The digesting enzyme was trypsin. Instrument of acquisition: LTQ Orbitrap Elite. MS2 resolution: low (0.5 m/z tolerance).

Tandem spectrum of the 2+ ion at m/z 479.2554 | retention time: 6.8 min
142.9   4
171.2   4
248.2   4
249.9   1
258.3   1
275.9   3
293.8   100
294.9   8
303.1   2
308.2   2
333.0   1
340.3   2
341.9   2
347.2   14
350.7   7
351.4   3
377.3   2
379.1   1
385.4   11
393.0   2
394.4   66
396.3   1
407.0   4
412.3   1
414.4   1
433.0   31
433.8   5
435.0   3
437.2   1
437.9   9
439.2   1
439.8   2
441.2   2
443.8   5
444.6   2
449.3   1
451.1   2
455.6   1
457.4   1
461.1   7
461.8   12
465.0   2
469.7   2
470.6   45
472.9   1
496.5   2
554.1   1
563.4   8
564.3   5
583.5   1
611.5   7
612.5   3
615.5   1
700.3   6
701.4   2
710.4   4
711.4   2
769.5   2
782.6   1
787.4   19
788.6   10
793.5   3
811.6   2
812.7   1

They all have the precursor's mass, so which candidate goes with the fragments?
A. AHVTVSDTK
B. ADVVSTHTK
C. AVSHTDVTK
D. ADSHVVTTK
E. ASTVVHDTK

Final answer: C, AVSHTDVTK. Counting the matched b and y ions gives 5 for A, 5 for B, 15 for C, 4 for D and 4 for E.

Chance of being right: 0.99
Marked peaks:
248.2  y2
347.2  y3
563.4  y5
350.7  y6 2+
787.4  y7
394.4  y7 2+
443.8  y8 2+
171.2  b2
710.4  b7
385.4  y7-H2O 2+
793.5  b8-H2O
470.6  prec-H2O 2+
788.6  y7 isotope